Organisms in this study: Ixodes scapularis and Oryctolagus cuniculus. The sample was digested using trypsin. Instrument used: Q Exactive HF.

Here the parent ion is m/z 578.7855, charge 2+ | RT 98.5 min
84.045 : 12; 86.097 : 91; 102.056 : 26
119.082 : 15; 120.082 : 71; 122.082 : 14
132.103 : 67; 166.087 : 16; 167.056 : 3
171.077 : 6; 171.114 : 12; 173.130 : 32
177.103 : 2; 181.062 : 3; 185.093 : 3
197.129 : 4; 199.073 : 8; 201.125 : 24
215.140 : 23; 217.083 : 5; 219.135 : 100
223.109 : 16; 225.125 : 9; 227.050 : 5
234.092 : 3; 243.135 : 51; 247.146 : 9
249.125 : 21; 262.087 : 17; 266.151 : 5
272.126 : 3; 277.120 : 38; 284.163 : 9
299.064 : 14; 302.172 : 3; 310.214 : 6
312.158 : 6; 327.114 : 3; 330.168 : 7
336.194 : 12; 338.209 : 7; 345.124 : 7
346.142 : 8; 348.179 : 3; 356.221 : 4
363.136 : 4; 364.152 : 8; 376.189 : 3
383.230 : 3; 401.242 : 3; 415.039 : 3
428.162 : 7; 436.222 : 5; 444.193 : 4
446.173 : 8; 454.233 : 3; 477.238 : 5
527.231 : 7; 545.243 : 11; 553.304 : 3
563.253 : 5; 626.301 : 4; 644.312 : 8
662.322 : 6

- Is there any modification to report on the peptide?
  Yes. Mods: carbamidomethylation on C2.

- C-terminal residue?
  Leucine or isoleucine, L/I.

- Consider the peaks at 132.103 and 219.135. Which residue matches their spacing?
  Delta = 87.032; match: serine (S) (residue mass 87.032).

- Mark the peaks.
  132.103	y1 +L
219.135	y2 +S
348.179	y3 +E
262.087	b2 +TC(+57.02)
363.136	b3 +T
563.253	b5 +TV
662.322	b6 +V
201.125	y2-H2O
330.168	y3-H2O
477.238	y4-H2O
345.124	b3-H2O
446.173	b4-H2O
545.243	b5-H2O
644.312	b6-H2O
234.092	a2
199.073	internal ES-H2O
217.083	internal ES
247.146	internal VF
249.125	internal FE-CO
277.120	internal FE
284.163	internal TTV-H2O
302.172	internal TTV
346.142	internal FES-H2O
364.152	internal FES
376.189	internal VFE
401.242	internal TTVV
84.045	E-H2O immonium
86.097	L/I immonium
102.056	E immonium
120.082	F immonium

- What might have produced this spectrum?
  TC(+57.02)TTVVFESL [very high]

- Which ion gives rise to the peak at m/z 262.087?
  m/z 262.087: b2, the first 2 residues (TC), charge 1+.